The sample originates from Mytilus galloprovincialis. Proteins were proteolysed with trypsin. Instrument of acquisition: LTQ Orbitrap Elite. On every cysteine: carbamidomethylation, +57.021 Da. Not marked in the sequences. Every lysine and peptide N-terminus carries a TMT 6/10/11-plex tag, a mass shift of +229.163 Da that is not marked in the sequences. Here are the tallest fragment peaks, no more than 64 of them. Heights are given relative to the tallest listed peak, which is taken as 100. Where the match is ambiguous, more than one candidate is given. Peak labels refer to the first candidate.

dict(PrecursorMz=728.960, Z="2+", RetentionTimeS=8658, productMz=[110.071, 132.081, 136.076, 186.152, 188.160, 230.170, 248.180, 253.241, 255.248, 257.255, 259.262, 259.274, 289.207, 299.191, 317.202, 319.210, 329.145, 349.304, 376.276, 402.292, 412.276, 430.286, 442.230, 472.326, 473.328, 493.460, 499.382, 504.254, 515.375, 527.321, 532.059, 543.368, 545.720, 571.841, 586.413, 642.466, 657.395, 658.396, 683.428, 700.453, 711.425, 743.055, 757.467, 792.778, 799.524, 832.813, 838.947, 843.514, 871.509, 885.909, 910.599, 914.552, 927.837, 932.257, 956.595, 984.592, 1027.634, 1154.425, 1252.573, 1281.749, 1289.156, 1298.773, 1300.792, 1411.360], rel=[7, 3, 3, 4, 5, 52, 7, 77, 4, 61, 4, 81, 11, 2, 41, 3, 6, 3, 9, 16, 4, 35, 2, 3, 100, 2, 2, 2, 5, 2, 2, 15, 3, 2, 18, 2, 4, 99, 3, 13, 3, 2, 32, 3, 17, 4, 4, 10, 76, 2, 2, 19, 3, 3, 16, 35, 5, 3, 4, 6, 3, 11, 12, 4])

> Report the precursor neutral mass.
1455.905 Da [(m/z − 1.00728) × 2].

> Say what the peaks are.
376.28 y1 | 473.33 y2 | 586.41 y3 | 700.45 y4 | 799.52 y5 | 914.55 y6 | 1027.63 y7 | 317.20 b1 | 430.29 b2 | 543.37 b3 | 658.40 b4 | 757.47 b5 | 871.51 b6 | 984.59 b7 | 683.43 y4-NH3 | 412.28 b2-H2O | 289.21 a1 | 402.29 a2 | 515.38 a3 | 843.51 a6 | 956.60 a7 | 329.15 DVN internal | 442.23 IDVN internal | 230.17 tag ion

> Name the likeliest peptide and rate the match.
SIIDVNLPK [99%]

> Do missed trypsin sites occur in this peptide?
None present.

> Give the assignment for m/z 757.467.
Ion b5 is the peak at m/z 757.467: the first 5 residues (SIIDV), charge 1+.

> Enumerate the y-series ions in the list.
y1, y2, y3, y4, y5, y6 and y7.